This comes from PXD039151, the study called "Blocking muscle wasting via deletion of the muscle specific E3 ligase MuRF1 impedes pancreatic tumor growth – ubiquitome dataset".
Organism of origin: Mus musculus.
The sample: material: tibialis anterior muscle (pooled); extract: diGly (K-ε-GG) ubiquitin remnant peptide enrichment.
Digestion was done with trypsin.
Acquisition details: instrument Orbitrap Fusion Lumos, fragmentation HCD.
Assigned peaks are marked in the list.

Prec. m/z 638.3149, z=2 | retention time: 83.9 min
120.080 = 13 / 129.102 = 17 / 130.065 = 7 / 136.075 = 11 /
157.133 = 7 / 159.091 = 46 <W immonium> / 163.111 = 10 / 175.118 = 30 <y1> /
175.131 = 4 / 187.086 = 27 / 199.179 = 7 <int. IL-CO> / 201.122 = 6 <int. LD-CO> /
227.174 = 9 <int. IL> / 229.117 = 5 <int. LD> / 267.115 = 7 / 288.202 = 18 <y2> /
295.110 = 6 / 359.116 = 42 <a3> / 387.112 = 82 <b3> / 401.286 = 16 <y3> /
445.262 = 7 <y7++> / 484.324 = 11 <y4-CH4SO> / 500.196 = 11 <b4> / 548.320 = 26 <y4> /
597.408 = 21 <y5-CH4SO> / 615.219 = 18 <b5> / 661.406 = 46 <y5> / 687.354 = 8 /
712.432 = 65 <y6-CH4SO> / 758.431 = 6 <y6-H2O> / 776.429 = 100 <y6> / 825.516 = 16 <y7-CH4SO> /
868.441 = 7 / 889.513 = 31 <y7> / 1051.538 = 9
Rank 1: C[+39.9949]GWLDLM[+15.9949]ILR
Match probability: 0.70
Observed mass: 1274.615 Da